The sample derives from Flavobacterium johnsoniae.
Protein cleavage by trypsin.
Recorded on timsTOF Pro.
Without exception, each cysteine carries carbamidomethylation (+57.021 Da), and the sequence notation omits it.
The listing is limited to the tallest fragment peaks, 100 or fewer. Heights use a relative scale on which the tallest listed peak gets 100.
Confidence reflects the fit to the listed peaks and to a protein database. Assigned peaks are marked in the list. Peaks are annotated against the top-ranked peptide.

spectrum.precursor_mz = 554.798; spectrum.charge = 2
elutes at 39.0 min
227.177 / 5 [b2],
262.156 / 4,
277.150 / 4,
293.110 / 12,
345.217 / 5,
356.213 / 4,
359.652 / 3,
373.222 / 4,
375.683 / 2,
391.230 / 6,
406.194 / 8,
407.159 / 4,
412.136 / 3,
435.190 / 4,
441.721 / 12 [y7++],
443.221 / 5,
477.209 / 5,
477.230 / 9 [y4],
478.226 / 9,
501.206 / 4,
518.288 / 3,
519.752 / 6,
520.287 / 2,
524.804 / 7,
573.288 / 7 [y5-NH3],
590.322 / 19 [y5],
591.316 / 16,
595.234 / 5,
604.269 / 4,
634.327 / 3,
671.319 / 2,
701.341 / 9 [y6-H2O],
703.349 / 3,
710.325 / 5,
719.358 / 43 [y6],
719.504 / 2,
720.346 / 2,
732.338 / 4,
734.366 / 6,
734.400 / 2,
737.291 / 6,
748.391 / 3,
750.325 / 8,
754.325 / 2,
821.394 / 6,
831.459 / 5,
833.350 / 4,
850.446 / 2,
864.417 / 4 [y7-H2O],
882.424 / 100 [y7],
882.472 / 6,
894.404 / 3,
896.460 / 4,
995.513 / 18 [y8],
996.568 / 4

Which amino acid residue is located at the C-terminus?
Lysine, K.

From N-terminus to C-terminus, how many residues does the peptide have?
Its length is 9 residues.

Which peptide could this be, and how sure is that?
1. ILYEISENK (99%)

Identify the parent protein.
GCN5-related N-acetyltransferase (Fjoh_2015, A5FIB9), residues 38 to 46.

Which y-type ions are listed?
y4, y5, y6, y7 and y8.

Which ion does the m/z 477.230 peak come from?
m/z: 477.230 | Ion: y4 | Description: the last 4 residues (SENK), charge 1+

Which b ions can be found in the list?
b2.